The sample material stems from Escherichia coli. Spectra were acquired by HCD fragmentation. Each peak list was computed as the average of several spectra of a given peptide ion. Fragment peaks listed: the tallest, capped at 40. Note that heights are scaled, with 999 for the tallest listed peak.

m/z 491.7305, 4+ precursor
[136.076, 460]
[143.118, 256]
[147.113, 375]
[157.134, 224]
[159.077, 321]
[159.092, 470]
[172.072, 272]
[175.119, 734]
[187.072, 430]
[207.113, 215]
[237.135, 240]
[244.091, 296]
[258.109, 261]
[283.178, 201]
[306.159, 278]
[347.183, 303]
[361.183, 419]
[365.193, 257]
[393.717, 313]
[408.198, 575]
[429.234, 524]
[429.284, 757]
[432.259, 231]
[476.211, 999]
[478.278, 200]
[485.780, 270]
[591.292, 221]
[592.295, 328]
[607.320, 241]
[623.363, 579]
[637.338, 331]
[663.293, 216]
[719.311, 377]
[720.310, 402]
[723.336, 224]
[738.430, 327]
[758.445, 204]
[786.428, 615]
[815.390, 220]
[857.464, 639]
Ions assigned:
147.113  y1 +K
429.284  y4 +PGK
623.363  y6 +GH
786.428  y7 +Y
393.717  y7 2+
857.464  y8 +A
429.234  y8 2+
485.780  y9 2+ +I
607.320  y12 2+ +DGA
172.072  b2 +GN
244.091  int. DGA
283.178  int. PGK
136.076  immonium Y
Proposed sequence: GNMTSEMDGAIAYGHPGKK (90%)
PTMs: none
Stretches of unproven order: G1-N2, M3-M7, D8-A10, G14-H15, P16-K18